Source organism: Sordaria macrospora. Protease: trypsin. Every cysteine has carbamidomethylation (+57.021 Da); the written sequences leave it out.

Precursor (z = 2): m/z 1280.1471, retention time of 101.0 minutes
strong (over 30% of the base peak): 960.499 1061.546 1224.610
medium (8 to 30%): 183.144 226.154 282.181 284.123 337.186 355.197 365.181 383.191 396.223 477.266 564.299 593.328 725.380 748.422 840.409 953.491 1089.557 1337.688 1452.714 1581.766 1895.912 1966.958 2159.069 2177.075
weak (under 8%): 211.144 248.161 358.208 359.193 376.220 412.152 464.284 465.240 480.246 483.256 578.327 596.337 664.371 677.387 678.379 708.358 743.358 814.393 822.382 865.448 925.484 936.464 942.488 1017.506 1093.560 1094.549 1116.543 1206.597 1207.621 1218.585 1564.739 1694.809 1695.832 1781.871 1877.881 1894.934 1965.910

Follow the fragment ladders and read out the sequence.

Charge 2+ and m/z 1280.1471 put the neutral mass of the precursor at 2558.280 Da.

Take water plus a proton (19.018) as the start and read the y series from the C-terminus:
y2 248.161: +229.143 = a gap (could be K + T, in either order)
y3 376.220: +128.059 = Q
y4 477.266: +101.046 = T
y5 564.299: +87.033 = S
y6 677.387: +113.088 = L/I
y7 748.422: +71.035 = A
y9 960.499: +212.077 = a gap (could be D + P, in either order)
y10 1061.546: +101.047 = T
y11 1224.610: +163.064 = Y
y12 1337.688: +113.078 = L/I
y13 1452.714: +115.026 = D
y14 1581.766: +129.052 = E
y16 1781.871: +200.105 = a gap (could be L/I + S, or T + V, in either order)
y17 1895.912: +114.041 = N
y18 1966.958: +71.046 = A
From the end of the y ladder to the whole peptide (MH+): 592.33 = a stretch that the mass alone does not identify

Reading from the N-terminal end, the b series starts at a proton (1.007):
b ion 284.123: +283.116 = a gap (could be P + W, in either order)
b ion 383.191: +99.068 = V
b ion 480.246: +97.055 = P
b ion 593.328: +113.082 = L/I
b ion 664.371: +71.043 = A
b ion 865.448: +201.077 = a gap (could be N + S, in either order)

The complement of y 1781.871 lies 87.02 from b 865.448: S
The complement of y 1581.766 lies 113.08 from b 865.448: L/I

Sequence with mass gaps: <283.116>VPLANSLEDLYT<212.077>ALSTQ<229.143>. Read L as L or I.

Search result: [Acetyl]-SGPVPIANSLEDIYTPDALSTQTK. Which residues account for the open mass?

283.116: [Acetyl]-SGP, 283.117 by calculation
212.077: PD, 212.080 by calculation
229.143: TK, 229.143 by calculation
Whole peptide: calculated 2558.275 Da, measured 2558.280.

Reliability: almost certain, 99%
Fragment assignments:
m/z 211.144: internal PI
m/z 248.161: y2
m/z 282.181: internal PIA
m/z 284.123: b3
m/z 355.197: a4
m/z 358.208: y3-H2O
m/z 359.193: y3-NH3
m/z 365.181: b4-H2O
m/z 376.220: y3
m/z 383.191: b4
m/z 396.223: internal PIAN
m/z 477.266: y4
m/z 480.246: b5
m/z 483.256: internal PIANS
m/z 564.299: y5
m/z 593.328: b6
m/z 596.337: internal PIANSL
m/z 664.371: b7
m/z 677.387: y6
m/z 748.422: y7
m/z 865.448: b9
m/z 942.488: y9-H2O
m/z 960.499: y9
m/z 1061.546: y10
m/z 1089.557: b11-H2O
m/z 1206.597: y11-H2O
m/z 1224.610: y11
m/z 1337.688: y12
m/z 1452.714: y13
m/z 1564.739: y14-NH3
m/z 1581.766: y14
m/z 1781.871: y16
m/z 1895.912: y17
m/z 1966.958: y18
m/z 2159.069: y20-H2O
m/z 2177.075: y20